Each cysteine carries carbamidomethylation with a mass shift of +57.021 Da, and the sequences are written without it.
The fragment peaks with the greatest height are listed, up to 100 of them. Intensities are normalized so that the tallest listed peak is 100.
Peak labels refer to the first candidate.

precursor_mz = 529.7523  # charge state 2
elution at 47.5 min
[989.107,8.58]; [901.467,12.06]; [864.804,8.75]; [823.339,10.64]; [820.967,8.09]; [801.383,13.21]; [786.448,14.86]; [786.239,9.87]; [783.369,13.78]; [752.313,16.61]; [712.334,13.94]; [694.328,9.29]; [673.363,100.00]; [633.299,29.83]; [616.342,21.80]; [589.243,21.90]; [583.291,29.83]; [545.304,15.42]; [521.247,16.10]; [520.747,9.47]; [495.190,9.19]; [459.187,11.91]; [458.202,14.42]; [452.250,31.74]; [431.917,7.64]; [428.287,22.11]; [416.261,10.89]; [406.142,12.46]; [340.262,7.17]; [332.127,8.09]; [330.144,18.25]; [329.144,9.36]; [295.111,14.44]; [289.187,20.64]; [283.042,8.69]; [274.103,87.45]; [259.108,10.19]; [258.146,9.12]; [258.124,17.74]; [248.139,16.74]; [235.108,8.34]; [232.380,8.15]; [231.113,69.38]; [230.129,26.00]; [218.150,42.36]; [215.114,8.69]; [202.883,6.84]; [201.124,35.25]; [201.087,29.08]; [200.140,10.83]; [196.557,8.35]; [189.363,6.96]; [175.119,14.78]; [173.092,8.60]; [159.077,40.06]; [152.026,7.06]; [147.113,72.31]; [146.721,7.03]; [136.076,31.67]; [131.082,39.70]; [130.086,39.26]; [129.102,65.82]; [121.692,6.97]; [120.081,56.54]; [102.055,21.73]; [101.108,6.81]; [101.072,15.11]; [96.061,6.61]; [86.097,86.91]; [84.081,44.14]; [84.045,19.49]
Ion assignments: 147.113 (y1+ +K), 218.150 (y2+ +A), 289.187 (y3+ +A), 452.250 (y4+ +Y), 583.291 (y5+ +M), 712.334 (y6+ +E), 783.369 (y7+ +A), 129.102 (y1-H2O+), 130.086 (y1-NH3+), 200.140 (y2-H2O+), 201.124 (y2-NH3+), 694.328 (y6-H2O+), 258.124 (b2-H2O+), 259.108 (b2-NH3+), 330.144 (b3-NH3+), 458.202 (b4-H2O+), 459.187 (b4-NH3+), 589.243 (b5-H2O+), 752.313 (b6-H2O+), 823.339 (b7-H2O+), 101.072 (a1+), 248.139 (a2+), 520.747 (prec-H2O++), 332.127 (internal-AEM), 495.190 (internal-AEMY), 84.045 (immonium E-H2O), 84.081 (immonium K-NH3), 101.108 (immonium K), 102.055 (immonium E), 120.081 (immonium F), 136.076 (immonium Y)
Call: QFAEMYAAK - secure
Modified residues: none; Error: -0.2 ppm; Share of listed intensity explained: 47%; Bond coverage: 7 of 8

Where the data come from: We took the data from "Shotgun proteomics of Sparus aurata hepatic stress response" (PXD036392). Sample origin: Sparus aurata. Recorded for this sample: material: liver; trial: overcrowding; time: 54 days. The protein sample was treated with trypsin for digestion. Acquired on Q Exactive.